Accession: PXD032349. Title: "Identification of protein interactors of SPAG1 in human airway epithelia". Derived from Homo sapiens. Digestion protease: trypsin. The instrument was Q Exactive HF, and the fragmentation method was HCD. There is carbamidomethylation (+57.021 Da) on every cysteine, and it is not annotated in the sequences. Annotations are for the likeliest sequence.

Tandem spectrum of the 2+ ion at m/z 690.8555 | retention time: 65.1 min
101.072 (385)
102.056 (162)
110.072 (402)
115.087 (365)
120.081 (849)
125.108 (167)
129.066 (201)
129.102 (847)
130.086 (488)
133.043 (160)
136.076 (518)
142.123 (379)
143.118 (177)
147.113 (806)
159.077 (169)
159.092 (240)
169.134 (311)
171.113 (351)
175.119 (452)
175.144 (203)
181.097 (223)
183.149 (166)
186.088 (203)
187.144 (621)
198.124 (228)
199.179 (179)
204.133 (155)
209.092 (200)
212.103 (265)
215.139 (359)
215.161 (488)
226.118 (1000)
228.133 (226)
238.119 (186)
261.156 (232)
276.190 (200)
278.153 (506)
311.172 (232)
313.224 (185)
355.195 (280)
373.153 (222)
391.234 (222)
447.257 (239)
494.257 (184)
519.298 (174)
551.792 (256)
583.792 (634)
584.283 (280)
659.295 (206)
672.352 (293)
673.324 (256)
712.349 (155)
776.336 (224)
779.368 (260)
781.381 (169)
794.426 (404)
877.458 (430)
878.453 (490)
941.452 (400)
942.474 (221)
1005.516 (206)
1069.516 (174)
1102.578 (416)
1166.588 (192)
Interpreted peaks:
147.11: y1 +K
278.15: y2 +M
391.23: y3 +L
519.30: y4 +Q
794.43: y6 +FQ
941.45: y7 +M(ox)
1069.52: y8 +Q
1166.59: y9 +P
583.79: y9++
215.14: b2 +LT
129.10: y1-H2O
130.09: y1-NH3
877.46: y7-CH4SO
1005.52: y8-CH4SO
1102.58: y9-CH4SO
551.79: y9-CH4SO++
187.14: a2
373.15: PQM(ox) internal
776.34: PQM(ox)FQQ internal
101.07: imm(Q)
120.08: imm(F)
Assignment: LTPQM(ox)FQQLMK, 99%
PTMs: oxidation on M5
Share of listed intensity explained: 43%
Bond coverage: 8 of 10
Protein match: Eukaryotic translation initiation factor 4 gamma 1 (EIF4G1, Q04637)
Organism: Homo sapiens
Precursor neutral mass: 1379.696 Da